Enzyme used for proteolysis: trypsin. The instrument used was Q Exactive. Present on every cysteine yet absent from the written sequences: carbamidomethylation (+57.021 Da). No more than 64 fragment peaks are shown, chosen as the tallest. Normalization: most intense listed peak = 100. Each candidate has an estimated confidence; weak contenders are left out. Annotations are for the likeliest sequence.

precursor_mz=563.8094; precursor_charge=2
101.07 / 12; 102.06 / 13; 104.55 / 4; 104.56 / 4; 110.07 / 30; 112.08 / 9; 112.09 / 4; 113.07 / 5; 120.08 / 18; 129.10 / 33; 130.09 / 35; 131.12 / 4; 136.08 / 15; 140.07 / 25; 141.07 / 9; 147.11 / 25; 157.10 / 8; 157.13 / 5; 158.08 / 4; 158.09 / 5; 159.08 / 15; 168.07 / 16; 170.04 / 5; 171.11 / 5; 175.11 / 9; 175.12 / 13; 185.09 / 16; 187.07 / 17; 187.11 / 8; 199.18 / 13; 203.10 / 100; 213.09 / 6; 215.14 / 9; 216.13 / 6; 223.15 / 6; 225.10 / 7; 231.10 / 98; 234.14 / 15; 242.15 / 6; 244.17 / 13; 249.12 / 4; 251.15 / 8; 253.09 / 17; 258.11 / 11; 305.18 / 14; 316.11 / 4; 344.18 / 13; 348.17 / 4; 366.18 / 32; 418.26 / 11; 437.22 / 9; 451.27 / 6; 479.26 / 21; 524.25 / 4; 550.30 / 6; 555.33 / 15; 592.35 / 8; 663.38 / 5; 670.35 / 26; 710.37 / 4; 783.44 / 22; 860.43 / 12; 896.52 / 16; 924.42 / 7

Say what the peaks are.
y1 +K 147.11, y2 +S 234.14, y3 +A 305.18, y4 +I 418.26, y5 +H 555.33, y6 +D 670.35, y7 +I 783.44, y8 +L 896.52, b2 +TE 231.10, b3 +L 344.18, y1-H2O 129.10, y1-NH3 130.09, y2-H2O 216.13, b2-H2O 213.09, a2 203.10, AS-H2O internal 141.07, AS internal 159.08, HI-CO internal 223.15, DH-CO internal 225.10, HI internal 251.15, DH internal 253.09, IDH internal 366.18, DHIA internal 437.22, LIDH internal 479.26, immonium E 102.06, immonium H 110.07

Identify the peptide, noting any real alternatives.
TELIDHIASK (99%)

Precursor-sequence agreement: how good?
Since the calculated m/z is 563.8088, the error works out to +1.1 ppm.